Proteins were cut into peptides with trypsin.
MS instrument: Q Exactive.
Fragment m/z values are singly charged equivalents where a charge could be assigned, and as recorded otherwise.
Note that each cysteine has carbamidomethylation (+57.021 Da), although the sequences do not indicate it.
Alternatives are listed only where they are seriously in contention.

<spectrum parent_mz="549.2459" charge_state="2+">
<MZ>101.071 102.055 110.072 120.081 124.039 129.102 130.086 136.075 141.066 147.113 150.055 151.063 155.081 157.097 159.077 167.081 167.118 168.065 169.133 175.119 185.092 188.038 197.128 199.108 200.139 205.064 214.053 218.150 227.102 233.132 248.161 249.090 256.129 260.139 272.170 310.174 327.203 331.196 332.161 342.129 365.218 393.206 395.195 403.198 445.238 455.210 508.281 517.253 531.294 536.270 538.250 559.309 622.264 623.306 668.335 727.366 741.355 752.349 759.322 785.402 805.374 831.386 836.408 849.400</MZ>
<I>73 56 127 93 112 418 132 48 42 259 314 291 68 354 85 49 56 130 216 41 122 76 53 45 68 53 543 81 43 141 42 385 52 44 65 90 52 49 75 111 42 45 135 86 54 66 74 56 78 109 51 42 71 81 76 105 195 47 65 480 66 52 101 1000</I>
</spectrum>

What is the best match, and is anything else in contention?
TM[Oxidation]PEDIM[Oxidation]TK
Conf.: 99%

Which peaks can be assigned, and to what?
102.055 → immonium E
129.102 → y1-18
130.086 → y1-17
147.113 → y1
185.092 → b2-64
248.161 → y2
249.090 → b2
331.196 → y3-64
342.129 → PED internal
395.195 → y3
455.210 → PEDI internal
508.281 → y4
559.309 → y5-64
623.306 → y5
752.349 → y6
785.402 → y7-64
831.386 → y7-18
849.400 → y7

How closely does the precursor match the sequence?
Calculated m/z: 549.2463; error: -0.7 ppm.

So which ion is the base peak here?
m/z 849.400 is due to y7, that is, the last 7 residues (PEDIMTK), charge 1+.

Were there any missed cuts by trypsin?
No site was missed.

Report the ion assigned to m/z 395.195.
m/z 395.195 represents y3, namely the last 3 residues (MTK), charge 1+.